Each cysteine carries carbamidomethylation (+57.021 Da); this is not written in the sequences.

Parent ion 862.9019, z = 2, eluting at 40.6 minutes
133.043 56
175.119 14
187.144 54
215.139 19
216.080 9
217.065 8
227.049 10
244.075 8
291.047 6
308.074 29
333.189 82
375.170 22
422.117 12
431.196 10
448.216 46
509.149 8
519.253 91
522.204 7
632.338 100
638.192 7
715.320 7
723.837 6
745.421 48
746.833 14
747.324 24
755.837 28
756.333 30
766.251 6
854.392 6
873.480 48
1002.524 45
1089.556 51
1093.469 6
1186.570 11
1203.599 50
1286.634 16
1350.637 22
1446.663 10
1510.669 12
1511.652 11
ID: TLCM[+15.9949]NSEQILADGTR 99%
Molecular formula: C68H117N21O27S2
Calculated monoisotopic mass: 1723.7869 Da
Error: +1.3 ppm
Explained intensity: 92%
Bond coverage: 12 of 14
From protein: Sucrase-isomaltase, intestinal (si, A0AC58HWA7)
Position in protein: 1418-1432
Species: Danio rerio
Order not shown by the fragments: T1-L2, G13-T14
Peak identities: 175.119 [y1] | 333.189 [y3] | 448.216 [y4] | 519.253 [y5] | 632.338 [y6] | 745.421 [y7] | 873.480 [y8] | 1002.524 [y9] | 1089.556 [y10] | 1203.599 [y11] | 1350.637 [y12] | 1510.669 [y13] | 755.837 [y13(2+)] | 215.139 [b2] | 375.170 [b3] | 522.204 [b4] | 1093.469 [b9] | 1186.570 [y11-NH3] | 1286.634 [y12-CH4SO] | 1446.663 [y13-CH4SO] | 723.837 [y13-CH4SO(2+)] | 746.833 [y13-H2O(2+)] | 747.324 [y13-NH3(2+)] | 187.144 [a2] | 854.392 [precursor-NH3(2+)] | 308.074 [CM[+15.9949] internal] | 422.117 [CM[+15.9949]N internal] | 509.149 [CM[+15.9949]NS internal] | 133.043 [Imm-C(cam)] | 756.333 [y13(2+) 13C]

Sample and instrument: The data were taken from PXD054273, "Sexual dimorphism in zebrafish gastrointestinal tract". The sample was prepared from Danio rerio. Protein cleavage by trypsin. For these measurements the instrument was Q Exactive HF and fragmentation was done by HCD.